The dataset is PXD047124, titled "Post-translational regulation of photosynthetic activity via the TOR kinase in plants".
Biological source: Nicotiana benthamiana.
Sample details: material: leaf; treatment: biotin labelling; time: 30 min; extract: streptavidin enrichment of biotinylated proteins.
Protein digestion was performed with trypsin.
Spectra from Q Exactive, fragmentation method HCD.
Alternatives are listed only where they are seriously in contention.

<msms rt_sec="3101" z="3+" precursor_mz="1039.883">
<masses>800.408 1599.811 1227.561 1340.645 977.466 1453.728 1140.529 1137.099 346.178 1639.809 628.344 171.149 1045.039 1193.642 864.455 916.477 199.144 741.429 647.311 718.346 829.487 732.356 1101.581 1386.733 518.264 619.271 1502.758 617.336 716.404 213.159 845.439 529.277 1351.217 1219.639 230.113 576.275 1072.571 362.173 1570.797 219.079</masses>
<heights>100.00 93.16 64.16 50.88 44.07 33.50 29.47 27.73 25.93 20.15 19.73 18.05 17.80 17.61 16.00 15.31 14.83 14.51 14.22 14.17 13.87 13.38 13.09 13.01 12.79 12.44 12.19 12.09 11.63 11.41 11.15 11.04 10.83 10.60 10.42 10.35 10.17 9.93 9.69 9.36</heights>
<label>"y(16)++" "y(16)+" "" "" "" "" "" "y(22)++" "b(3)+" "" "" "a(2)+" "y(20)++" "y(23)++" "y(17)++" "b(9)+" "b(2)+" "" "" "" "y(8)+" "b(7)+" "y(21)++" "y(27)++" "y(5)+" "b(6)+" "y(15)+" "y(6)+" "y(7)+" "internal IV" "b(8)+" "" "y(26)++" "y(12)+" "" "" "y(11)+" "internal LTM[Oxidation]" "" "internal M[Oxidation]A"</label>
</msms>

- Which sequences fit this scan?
  VVM[Oxidation]ASDLLALTM[Oxidation]LKPPGEFGADIVVGSAQR (very high, 99%)

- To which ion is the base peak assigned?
  Ion: y(16)++. m/z: 800.408. Corresponds to the last 16 residues (PPGEFGADIVVGSAQR), charge 2+.

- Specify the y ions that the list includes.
  y5, y6, y7, y8, y11, y12, y15, y16, y17, y20, y21, y22, y23, y26 and y27.

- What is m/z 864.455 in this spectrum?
  The ion y(17)++ gives the peak at m/z 864.455; it corresponds to the last 17 residues (KPPGEFGADIVVGSAQR), charge 2+.